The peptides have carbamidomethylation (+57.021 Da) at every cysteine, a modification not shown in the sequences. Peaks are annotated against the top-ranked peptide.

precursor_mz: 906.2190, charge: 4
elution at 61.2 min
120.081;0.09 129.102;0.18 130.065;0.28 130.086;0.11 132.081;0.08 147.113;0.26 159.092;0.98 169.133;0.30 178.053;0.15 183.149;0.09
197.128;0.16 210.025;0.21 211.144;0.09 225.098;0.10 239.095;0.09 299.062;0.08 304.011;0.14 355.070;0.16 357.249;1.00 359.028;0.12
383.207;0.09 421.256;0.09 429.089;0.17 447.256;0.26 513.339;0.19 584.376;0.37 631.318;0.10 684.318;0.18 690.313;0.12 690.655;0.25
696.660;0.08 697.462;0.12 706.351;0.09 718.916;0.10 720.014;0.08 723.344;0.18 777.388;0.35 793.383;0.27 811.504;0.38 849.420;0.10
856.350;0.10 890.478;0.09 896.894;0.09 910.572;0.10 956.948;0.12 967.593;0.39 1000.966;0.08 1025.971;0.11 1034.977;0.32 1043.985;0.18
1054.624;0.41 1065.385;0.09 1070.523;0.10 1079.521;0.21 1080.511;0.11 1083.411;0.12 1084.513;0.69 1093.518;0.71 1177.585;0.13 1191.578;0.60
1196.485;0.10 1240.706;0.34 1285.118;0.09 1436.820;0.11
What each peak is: 129.102 is y1-H2O, 130.086 is y1-NH3, 147.113 is y1, 159.092 is immonium W, 169.133 is internal VP-CO, 183.149 is internal PL-CO, 197.128 is internal VP, 211.144 is internal PL, 225.098 is internal HS, 357.249 is y3, 383.207 is internal PVW, 421.256 is b4, 513.339 is y5, 584.376 is y6, 697.462 is y7, 706.351 is b7-H2O, 718.916 is y14++, 811.504 is y8, 910.572 is y9, 956.948 is b18++, 967.593 is y10, 1034.977 is b20-H2O++, 1043.985 is b20++, 1054.624 is y11, 1084.513 is b21-H2O++, 1093.518 is b21++, 1240.706 is y12, 1436.820 is y14
Likeliest peptide: LGIHSESCHGLILGEHGDSSVPVWSGVNIAGVPLK
Assignment confidence: fairly high, 90%
Modifications: only the fixed ones
Formula: C160H253N45O49S
Monoisotopic mass: 3620.8410 Da
Bonds covered: 14 of 34
Protein's organism: Homo sapiens
Neutral mass: 3620.847 Da
Order not fixed by the main ion series: L1-H4, S5-D18, P22-V23, G31-V32, P33-L34

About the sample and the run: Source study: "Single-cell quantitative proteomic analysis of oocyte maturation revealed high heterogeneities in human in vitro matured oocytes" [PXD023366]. The specimen is from Homo sapiens. The sample: material: oocyte (single cell); time: metaphase II; treatment: in vivo maturation. The proteins had been digested by trypsin. Instrument used: Q Exactive HF. Fragmentation used: HCD.